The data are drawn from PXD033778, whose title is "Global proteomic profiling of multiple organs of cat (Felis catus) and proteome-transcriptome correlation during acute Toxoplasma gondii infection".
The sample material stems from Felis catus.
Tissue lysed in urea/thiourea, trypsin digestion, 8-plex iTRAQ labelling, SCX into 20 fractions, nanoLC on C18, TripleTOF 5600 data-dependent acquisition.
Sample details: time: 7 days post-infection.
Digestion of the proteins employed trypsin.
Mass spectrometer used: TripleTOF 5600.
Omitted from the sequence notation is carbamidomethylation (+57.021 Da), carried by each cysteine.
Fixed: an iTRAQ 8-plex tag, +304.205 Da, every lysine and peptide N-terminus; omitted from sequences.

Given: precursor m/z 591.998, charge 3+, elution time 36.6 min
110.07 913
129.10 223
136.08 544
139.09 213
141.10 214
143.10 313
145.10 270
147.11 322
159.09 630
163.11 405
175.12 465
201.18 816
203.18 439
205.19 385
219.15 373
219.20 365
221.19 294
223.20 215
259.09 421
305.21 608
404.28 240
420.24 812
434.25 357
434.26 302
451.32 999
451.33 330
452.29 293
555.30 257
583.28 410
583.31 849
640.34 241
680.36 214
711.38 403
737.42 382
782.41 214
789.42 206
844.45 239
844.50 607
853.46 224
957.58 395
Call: DYPHIVEQLLSR
Certainty: high, 99%
Competing matches: none
Mods: only the fixed ones
Molecular formula: C73[13C]7H128N21[15N]O23
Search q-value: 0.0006
Organism: Felis catus
Measured neutral mass: 1772.972 Da
Ions assigned: 110.07 immonium H, 583.31 b2, 420.24 b1, 844.50 y7, 136.08 immonium Y, 175.12 y1, 957.58 y8, 680.36 b3